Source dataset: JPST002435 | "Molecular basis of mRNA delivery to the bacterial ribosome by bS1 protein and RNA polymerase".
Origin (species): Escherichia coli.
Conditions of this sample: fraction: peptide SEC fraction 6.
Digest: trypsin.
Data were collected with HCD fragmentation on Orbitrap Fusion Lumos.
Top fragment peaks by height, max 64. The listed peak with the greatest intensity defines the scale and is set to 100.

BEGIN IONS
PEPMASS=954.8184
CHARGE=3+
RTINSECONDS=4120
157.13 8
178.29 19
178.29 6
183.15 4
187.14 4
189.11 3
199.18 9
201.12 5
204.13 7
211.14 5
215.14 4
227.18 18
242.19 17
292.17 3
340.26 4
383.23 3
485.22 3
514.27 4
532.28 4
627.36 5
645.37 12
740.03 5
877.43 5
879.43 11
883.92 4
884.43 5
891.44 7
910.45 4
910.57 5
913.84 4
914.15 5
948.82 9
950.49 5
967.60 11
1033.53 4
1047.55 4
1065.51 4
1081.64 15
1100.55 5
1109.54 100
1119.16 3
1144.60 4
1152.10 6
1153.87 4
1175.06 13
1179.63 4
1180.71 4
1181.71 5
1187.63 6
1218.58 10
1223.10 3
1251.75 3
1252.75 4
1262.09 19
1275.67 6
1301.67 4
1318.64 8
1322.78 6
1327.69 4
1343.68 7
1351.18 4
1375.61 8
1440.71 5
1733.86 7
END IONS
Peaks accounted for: 1033.53 = y9, 1275.67 = y11, 1733.86 = y15, 1109.54 = y20^2+, 1175.06 = y21^2+, 1218.58 = y22^2+, 1262.09 = y23^2+, 1318.64 = y24^2+, 879.43 = y24^3+, 227.18 = b2, 340.26 = b3, 645.37 = b6, 1100.55 = y20-18^2+, 627.36 = b6-18, 199.18 = a2, 948.82 = parent-18^3+, 201.12 = LS internal, 485.22 = PGC[+57.0215]AV internal
Leading candidate: ILLSSMPGC[+57.0215]AVTEVEID[+14.0157]GVLHEYSTK (prob. 25%)
Measured neutral mass: 2861.433 Da